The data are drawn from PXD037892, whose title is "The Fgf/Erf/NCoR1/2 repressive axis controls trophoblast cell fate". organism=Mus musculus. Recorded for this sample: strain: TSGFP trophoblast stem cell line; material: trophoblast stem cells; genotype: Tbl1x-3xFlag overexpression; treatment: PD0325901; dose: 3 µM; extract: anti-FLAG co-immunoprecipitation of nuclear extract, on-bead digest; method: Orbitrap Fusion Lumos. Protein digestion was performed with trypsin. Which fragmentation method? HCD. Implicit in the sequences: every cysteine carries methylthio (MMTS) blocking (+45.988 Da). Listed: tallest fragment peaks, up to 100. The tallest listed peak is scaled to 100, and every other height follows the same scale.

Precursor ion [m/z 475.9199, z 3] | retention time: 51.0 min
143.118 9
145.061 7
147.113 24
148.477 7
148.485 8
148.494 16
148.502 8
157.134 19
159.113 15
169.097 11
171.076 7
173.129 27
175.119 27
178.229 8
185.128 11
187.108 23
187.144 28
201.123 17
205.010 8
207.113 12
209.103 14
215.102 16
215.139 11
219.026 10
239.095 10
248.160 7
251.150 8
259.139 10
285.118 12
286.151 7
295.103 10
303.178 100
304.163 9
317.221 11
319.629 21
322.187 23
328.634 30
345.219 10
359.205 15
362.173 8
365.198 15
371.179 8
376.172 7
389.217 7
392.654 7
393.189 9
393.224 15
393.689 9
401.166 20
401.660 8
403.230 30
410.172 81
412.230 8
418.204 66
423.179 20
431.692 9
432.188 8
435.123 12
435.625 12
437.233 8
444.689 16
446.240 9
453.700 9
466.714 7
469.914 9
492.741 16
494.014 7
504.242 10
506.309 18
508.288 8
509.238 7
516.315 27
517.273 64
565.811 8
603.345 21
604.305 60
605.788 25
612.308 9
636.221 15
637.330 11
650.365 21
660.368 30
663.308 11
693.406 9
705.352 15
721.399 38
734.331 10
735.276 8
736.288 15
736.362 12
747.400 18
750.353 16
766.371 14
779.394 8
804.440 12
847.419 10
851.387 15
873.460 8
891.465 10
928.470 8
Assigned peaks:
303.178 y2
418.204 y3
517.273 y4
604.305 y5
721.399 b8
175.119 y1
322.187 internal LAH
650.365 b7
157.134 a2
506.309 b5
393.224 b4
705.352 y6
804.440 b9-H2O
185.128 b2
259.139 y4++
891.465 b10-H2O
469.914 precursor-H2O+++
446.240 b10-H2O++
612.308 y12-H2O++
693.406 a8
286.151 y2-NH3
Suggested sequence: ALAHISGATSVDQR
Match probability: 0.99
Calculated monoisotopic mass: 1424.7372 Da
Intensity explained: 34%
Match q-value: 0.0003
Species: Mus musculus
Stretches of unproven order: A1-L2, A3-H4, S6-G7